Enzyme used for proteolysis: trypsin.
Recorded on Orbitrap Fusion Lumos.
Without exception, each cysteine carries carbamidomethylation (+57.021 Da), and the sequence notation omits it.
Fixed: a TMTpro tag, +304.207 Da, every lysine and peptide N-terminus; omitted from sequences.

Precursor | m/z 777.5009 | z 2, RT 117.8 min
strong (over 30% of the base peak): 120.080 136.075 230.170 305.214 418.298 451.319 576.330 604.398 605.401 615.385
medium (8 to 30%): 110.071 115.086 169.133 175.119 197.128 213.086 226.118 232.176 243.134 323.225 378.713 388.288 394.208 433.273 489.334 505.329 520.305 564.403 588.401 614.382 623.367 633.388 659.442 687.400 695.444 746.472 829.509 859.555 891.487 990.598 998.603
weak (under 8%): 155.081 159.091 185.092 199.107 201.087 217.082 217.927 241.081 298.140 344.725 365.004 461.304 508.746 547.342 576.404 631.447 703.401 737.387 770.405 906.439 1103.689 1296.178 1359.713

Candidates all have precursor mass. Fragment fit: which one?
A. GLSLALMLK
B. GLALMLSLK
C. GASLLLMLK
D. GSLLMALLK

Candidate C: GASLLLMLK. b and y ions matched: 7 for A, 5 for B, 10 for C and 4 for D.

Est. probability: 99%
Annotation:
y1 451.319
whole tag 305.214
b4 633.388
b5 746.472
b6 859.555
b2 433.273
y3 695.444
b3 520.305
y2 564.403
b7 990.598
b8 1103.689